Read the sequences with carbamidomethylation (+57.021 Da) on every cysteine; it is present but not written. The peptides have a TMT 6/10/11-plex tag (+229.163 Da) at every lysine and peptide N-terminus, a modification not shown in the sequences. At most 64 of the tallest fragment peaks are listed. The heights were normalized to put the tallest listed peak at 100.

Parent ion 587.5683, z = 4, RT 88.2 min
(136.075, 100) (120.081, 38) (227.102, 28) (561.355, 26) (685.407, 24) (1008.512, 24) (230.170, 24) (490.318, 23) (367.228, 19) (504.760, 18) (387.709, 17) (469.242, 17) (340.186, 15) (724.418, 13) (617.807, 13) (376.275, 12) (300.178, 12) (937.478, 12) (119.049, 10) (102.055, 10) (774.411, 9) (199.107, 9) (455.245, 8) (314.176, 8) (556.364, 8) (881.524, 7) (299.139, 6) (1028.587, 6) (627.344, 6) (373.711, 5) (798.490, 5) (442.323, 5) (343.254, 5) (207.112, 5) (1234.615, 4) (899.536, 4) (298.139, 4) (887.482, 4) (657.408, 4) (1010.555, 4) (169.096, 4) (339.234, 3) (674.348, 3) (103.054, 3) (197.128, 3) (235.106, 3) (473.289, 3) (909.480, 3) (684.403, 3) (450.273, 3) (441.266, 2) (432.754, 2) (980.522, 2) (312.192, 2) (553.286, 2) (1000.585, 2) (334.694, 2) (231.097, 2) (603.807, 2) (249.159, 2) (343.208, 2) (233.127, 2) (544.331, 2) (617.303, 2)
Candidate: HPYFYAPELLYYANK [99%]
Elemental formula: C110[13C]8H165N21[15N]2O27 | Explained intensity: 77% | Cleavages seen: 13 of 14 | Protein: Albumin (ALB, P02769) | Protein positions: 169-183 | Observed mass: 2346.244 Da | Order not fixed by the main ion series: P2-Y3
Fragment ions:
mz,ion
102.055,imm. E
120.081,imm. F
136.075,imm. Y
169.096,int. AP
199.107,int. PE-CO
207.112,int. YA-CO
227.102,int. PE
230.170,whole tag
235.106,int. YA
298.139,int. APE
314.176,b3(2+)
339.234,a1
340.186,int. PEL
367.228,b1
376.275,y1
387.709,b4(2+)
469.242,b5(2+)
473.289,y2-NH3
490.318,y2
504.760,b6(2+)
544.331,y3-NH3
553.286,b7(2+)
561.355,y3
617.807,b8(2+)
627.344,b3
674.348,b9(2+)
724.418,y4
774.411,b4
887.482,y5
909.480,a5
937.478,b5
980.522,a6
1008.512,b6
1234.615,b8

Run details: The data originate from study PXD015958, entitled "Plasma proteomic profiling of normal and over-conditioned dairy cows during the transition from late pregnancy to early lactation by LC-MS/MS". The sample under study is from Bos taurus. The sample: strain: Holstein; material: blood plasma. enzyme=trypsin. Data acquired on Q Exactive Plus.